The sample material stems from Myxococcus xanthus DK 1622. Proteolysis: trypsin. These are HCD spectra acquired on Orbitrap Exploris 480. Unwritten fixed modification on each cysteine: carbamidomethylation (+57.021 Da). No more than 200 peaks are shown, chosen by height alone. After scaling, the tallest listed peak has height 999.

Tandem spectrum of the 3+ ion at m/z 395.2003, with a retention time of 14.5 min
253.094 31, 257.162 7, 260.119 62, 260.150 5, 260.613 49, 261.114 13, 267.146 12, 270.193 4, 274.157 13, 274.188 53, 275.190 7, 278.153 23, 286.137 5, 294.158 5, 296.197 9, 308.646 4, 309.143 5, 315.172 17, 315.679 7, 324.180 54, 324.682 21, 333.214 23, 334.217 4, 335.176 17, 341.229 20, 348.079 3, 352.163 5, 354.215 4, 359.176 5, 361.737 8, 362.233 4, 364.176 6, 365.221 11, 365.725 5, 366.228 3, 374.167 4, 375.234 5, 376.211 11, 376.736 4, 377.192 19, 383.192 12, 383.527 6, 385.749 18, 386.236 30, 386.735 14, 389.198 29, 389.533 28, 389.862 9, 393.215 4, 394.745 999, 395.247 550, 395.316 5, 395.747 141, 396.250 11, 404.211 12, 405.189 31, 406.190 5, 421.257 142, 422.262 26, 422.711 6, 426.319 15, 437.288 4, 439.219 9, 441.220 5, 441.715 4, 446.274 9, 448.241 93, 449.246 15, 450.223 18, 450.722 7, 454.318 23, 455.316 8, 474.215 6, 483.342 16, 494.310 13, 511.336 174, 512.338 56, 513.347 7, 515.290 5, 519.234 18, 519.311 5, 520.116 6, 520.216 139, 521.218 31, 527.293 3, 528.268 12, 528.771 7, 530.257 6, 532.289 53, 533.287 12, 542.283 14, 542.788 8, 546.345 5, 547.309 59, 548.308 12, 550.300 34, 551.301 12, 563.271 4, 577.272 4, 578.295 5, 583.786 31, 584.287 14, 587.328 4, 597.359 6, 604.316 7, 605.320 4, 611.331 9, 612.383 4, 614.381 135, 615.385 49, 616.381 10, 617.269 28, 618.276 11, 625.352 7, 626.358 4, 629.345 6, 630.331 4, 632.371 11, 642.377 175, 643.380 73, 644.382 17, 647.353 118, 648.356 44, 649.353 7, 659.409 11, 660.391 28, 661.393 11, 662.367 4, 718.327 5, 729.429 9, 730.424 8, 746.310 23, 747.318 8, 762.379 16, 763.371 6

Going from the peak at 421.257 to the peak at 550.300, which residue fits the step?
Between the peaks lies a gap of 129.043, matching glutamate (E), for which the residue mass is 129.043.

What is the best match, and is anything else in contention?
* QGVHDPEFVR | almost certain

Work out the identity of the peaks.
int(HD): 253.094
a3: 257.162
b5-H2O²⁺: 260.119
b5-NH3²⁺: 260.613
b5-NH3²⁺+i: 261.114
b3-H2O: 267.146
y2: 274.188
y2+i: 275.190
int(GVH): 294.158
b6-H2O²⁺: 308.646
y5-H2O²⁺: 315.172
y5²⁺: 324.180
y5²⁺+i: 324.682
int(VHD): 352.163
p-H2O³⁺: 389.198
p-H2O³⁺+i: 389.533
b4-NH3: 405.189
b4-NH3+i: 406.190
y3: 421.257
y3+i: 422.262
y7-H2O²⁺: 441.220
y7²⁺: 450.223
y7²⁺+i: 450.722
b5-H2O: 519.234
b5-NH3: 520.216
b5-NH3+i: 521.218
y9²⁺: 528.268
y9²⁺+i: 528.771
y4-H2O: 532.289
y4-H2O+i: 533.287
y4: 550.300
y4+i: 551.301
b6-NH3: 617.269
b6-NH3+i: 618.276
y5-H2O: 629.345
y5-NH3: 630.331
y5: 647.353
y5+i: 648.356
b7-NH3: 746.310
b7-NH3+i: 747.318
y6: 762.379
Further peaks fit a co-eluting peptide: RIALGMK (2+, m/z 394.74): b2 270.193, y2 278.153, y3 335.176, b3 341.229, b4 454.318, b5 511.336, b6 642.377